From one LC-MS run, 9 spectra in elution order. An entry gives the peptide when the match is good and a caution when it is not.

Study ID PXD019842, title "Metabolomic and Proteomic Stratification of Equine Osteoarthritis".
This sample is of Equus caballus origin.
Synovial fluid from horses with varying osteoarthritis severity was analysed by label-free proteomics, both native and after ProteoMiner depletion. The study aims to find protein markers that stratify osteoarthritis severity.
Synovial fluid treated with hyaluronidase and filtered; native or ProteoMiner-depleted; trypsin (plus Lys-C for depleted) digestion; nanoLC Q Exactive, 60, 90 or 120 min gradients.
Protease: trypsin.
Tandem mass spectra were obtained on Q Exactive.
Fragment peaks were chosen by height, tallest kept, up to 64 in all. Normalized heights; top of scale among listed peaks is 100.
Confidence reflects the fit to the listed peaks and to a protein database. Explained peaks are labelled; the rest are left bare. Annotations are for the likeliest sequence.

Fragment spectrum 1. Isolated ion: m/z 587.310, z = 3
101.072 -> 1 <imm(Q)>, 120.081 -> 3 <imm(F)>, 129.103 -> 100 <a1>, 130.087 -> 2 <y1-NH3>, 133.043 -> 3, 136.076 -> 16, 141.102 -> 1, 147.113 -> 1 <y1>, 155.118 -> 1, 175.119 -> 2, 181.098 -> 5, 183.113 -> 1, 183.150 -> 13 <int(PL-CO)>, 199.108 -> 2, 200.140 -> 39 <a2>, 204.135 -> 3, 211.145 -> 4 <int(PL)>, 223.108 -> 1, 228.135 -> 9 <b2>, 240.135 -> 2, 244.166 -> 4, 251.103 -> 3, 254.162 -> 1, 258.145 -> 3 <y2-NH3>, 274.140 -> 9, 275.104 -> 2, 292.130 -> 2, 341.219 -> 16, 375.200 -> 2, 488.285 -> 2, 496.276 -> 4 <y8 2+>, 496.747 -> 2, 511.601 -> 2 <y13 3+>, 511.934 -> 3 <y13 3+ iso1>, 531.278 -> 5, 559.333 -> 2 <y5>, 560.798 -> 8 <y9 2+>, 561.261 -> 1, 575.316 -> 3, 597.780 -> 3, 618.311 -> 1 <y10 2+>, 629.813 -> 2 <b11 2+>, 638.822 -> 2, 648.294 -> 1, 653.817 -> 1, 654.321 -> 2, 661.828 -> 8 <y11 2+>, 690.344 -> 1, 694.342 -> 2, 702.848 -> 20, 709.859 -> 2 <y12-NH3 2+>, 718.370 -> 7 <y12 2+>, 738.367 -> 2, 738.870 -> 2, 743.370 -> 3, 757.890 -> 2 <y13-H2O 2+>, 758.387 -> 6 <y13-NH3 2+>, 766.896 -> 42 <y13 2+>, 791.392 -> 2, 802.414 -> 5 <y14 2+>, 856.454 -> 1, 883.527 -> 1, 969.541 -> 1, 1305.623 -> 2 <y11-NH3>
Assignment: [Carbamidomethyl]-VAPLSDEFREGARQK (prob. 85%)
Organism: Equus caballus

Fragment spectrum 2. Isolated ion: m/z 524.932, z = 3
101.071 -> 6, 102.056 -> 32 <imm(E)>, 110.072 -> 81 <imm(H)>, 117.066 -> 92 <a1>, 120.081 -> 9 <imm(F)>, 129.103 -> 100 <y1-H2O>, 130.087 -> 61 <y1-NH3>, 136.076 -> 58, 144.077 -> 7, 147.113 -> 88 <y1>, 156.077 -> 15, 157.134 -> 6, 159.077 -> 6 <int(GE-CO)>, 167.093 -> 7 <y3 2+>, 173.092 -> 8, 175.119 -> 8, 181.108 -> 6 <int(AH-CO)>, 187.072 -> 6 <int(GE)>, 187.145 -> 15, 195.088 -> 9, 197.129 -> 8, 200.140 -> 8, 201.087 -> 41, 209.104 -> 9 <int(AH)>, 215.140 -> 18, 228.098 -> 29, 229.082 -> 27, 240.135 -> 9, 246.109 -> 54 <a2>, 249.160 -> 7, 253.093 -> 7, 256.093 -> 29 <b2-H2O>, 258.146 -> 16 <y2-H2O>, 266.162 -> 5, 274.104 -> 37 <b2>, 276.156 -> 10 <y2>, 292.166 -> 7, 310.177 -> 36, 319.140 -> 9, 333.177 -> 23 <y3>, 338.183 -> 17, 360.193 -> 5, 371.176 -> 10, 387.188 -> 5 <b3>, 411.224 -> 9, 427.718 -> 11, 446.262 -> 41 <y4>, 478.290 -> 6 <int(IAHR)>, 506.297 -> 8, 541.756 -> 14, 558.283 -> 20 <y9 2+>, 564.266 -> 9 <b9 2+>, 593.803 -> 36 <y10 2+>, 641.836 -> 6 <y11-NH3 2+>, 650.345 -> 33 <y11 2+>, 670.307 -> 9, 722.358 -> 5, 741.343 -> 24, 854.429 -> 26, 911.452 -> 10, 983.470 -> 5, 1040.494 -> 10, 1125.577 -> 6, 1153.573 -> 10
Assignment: [Carbamidomethyl]-SEIAHRFNDLGEK (prob. 65%); SE[Carbamidomethyl]IAHRFNDLGEK (prob. 5%)
Localization is not certain.

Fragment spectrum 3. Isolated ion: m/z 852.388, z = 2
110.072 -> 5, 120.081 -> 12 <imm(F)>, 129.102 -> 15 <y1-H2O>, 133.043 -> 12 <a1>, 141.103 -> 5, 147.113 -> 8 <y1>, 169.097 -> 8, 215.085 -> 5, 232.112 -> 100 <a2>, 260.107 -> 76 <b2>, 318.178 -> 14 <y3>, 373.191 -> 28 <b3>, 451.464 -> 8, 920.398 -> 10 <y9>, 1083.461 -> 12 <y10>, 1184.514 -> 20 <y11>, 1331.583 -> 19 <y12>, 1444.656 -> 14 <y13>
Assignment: C[Carbamidomethyl]VLFTYGGC[Carbamidomethyl]RGN[Deamidated]GNK (prob. 95%)

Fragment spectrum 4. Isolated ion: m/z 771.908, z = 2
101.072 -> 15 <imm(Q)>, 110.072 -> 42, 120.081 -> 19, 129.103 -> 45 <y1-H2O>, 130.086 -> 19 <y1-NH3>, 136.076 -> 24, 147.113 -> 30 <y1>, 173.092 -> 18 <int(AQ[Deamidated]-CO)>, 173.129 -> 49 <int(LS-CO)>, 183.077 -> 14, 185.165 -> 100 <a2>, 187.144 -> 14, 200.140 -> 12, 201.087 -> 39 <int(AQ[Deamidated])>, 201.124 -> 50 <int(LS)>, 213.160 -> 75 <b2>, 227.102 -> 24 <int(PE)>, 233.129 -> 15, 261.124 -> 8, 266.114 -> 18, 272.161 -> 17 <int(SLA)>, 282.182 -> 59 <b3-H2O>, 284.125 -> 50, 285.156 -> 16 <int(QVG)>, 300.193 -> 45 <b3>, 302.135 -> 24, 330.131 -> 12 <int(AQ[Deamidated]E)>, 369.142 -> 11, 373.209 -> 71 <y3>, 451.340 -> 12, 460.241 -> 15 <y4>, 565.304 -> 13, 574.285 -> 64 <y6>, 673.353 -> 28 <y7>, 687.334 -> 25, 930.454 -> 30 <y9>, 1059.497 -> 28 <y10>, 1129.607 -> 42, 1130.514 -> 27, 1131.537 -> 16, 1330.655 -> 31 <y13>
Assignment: VLSLAQ[Deamidated]EQVGGSPEK (prob. 98%)
Organism: Equus caballus

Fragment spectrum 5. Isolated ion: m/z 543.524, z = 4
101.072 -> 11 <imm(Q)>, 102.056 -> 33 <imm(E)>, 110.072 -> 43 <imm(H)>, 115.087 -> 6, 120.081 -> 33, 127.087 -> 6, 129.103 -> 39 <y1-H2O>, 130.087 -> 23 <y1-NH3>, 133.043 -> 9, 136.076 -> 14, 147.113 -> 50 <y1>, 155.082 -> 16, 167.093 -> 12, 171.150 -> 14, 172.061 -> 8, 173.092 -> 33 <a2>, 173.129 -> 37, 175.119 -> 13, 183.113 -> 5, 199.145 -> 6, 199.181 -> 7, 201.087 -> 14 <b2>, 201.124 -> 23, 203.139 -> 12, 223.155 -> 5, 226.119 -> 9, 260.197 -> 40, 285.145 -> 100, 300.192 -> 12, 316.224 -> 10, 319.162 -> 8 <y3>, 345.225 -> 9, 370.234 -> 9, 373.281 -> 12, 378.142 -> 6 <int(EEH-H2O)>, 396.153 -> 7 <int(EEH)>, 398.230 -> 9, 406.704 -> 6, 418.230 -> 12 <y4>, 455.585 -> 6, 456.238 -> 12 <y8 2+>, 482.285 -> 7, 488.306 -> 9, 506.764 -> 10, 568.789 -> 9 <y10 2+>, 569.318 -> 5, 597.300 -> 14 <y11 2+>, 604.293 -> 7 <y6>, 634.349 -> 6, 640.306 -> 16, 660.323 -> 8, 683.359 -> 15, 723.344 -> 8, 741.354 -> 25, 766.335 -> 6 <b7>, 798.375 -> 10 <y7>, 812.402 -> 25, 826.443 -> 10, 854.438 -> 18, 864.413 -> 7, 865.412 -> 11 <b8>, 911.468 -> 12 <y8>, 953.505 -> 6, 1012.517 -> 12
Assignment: AEEEHLGVLGPQLH[Carbamidomethyl]ADVGDK (prob. 30%)

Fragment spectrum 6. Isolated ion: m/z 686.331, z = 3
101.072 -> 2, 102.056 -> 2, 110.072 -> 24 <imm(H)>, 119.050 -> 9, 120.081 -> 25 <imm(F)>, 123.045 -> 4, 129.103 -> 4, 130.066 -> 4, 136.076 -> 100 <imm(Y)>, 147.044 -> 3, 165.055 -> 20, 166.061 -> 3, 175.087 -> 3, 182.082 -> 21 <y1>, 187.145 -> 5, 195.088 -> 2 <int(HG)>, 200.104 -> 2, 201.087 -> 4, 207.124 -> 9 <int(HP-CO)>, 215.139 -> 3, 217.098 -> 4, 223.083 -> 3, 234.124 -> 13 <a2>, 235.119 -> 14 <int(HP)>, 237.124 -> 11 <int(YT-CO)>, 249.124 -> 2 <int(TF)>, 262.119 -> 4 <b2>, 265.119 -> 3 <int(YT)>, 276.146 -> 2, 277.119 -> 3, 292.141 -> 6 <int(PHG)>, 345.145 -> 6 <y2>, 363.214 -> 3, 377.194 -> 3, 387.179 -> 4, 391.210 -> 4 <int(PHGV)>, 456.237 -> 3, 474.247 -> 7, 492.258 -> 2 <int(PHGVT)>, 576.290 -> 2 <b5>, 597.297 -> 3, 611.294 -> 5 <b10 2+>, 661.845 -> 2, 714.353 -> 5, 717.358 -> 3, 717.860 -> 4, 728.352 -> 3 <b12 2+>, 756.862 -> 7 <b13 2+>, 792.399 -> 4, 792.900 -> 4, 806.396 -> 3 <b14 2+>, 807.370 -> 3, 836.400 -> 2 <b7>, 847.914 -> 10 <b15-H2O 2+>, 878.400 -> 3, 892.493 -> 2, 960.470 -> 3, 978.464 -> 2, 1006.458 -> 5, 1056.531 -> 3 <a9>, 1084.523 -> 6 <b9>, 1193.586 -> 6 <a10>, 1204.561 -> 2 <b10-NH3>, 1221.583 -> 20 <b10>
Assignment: NFASRPYTFHPHGVTYY (prob. 99%)
Organism: Equus caballus; Specificity: one end was not made by the enzyme

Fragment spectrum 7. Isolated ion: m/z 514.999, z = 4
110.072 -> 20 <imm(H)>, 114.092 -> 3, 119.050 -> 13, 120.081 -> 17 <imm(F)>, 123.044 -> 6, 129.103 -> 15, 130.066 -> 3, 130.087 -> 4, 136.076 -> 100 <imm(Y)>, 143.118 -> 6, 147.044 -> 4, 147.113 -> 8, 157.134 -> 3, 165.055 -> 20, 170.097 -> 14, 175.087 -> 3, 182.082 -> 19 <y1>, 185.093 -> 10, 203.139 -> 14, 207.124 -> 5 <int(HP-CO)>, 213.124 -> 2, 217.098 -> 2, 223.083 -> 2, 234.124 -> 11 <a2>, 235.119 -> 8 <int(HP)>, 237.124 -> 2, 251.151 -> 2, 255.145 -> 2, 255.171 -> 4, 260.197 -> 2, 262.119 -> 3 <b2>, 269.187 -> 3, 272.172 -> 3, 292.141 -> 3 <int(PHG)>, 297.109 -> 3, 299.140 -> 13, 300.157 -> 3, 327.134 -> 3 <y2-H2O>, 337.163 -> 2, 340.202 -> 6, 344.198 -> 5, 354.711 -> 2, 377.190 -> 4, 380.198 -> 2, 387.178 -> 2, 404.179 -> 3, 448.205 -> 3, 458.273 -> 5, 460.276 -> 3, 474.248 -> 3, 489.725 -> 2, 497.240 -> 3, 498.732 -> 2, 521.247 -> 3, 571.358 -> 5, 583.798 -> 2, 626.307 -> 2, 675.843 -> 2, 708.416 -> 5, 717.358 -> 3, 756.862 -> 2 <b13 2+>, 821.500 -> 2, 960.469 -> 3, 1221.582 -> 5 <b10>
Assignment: NFASRPYTFHPHGVTYY (prob. 45%)

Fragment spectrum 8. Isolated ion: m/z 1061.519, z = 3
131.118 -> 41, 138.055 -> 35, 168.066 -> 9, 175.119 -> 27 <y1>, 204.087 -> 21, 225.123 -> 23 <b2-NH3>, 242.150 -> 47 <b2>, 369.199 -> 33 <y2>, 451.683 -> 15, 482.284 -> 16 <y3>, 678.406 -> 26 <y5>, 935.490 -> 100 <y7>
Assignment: LQETATWLLSQQQADGSFQDPC[Carbamidomethyl]PVIH[Carbamidomethyl]R (prob. 40%)

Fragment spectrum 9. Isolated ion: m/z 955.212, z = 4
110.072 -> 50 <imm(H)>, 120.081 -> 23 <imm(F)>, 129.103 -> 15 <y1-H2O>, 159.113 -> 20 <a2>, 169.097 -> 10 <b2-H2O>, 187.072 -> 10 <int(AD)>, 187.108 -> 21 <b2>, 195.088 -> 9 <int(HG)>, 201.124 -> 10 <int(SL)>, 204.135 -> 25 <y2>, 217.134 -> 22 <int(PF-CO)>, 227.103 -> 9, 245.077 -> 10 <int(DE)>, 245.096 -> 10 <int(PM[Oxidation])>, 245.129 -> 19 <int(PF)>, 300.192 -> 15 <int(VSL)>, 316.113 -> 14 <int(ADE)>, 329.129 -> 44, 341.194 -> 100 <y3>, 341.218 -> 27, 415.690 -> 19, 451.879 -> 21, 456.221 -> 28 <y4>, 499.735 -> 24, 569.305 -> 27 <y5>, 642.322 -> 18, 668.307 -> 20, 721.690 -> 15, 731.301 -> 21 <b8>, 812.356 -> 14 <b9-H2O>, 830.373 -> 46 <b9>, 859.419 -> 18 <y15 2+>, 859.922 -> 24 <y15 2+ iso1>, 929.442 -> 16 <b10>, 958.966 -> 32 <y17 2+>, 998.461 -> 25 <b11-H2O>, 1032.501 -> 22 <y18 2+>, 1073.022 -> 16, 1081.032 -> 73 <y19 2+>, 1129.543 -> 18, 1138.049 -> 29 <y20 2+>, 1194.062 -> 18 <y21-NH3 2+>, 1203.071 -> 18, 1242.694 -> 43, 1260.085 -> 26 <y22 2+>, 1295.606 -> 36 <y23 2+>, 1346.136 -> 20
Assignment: VSN[Deamidated]GAGPM[Oxidation]VVSLVADENPFAQGALRSEDC[Carbamidomethyl]FILDHGK (prob. 55%); VSN[Deamidated]GAGP[Oxidation]MVVSLVADENPFAQGALRSEDC[Carbamidomethyl]FILDHGK (prob. 30%)
Localization is not certain.
Organism: Equus caballus